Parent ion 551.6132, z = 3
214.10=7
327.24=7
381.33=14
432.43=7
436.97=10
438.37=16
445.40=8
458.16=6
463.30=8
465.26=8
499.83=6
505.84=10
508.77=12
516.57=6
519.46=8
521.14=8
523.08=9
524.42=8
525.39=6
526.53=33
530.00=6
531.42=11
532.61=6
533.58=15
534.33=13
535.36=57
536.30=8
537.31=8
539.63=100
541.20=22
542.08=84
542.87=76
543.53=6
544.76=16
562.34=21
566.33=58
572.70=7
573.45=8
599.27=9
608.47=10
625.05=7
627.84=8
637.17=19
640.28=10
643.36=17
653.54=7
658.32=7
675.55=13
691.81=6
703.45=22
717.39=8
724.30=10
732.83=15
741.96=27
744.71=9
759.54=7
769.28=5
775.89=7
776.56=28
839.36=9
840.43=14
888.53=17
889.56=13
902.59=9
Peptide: GLSNTAVSGAASAGAGSFK
How sure: fairly high, 90%
Modifications: none
Calculated mass: 1651.8166 Da
Error: +0.7 ppm
Explained intensity: 26%
Measured neutral mass: 1651.818 Da
Stretches of unproven order: G1-L2, S3-V7, S8-A11, G14-A15, S17-K19
Marked peaks: 381.33 [y3 +SFK], 438.37 [y4 +G], 566.33 [y6 +GA], 724.30 [y8 +SA], 505.84 [y12^2], 741.96 [y17^2], 643.36 [b7], 465.26 [b11^2], 508.77 [b12^2 +S], 608.47 [b15^2 +AGA], 499.83 [b12-H2O^2], 535.36 [b13-H2O^2], 637.17 [b16^2 or y7]

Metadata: Species in the dataset: Bathymodiolus thermophilus and Bathymodiolus azoricus. Sample conditions: material: gill tissue. Protease: trypsin. Fragments were measured at unit resolution, so match them within 0.5 m/z.